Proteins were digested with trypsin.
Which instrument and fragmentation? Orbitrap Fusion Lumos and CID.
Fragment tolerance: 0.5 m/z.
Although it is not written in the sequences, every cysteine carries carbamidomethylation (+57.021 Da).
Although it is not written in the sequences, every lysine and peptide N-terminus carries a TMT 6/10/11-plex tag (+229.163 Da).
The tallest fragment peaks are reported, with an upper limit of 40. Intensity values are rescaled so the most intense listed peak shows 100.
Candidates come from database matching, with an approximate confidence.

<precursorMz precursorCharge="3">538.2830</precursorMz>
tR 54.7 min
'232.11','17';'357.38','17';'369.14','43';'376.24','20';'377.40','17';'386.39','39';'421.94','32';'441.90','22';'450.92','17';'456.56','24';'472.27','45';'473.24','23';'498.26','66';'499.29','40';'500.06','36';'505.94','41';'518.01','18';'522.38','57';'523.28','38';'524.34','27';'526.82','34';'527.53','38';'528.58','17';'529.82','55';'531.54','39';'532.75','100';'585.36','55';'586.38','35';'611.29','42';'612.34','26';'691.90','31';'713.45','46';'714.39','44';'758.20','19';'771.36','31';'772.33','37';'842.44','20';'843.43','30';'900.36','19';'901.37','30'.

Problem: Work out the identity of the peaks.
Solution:
ion	m/z
y2	232.11
b4^2+	357.38
y3	369.14
y6^2+	386.39
b5^2+	421.94
y7-H2O^2+	441.90
y7^2+	450.92
b2	472.27
y4	498.26
b3	585.36
y5	611.29
b4	713.45
y6	771.36
b5	842.44
y7	900.36

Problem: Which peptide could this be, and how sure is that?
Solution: LELQECLEHGR (99%)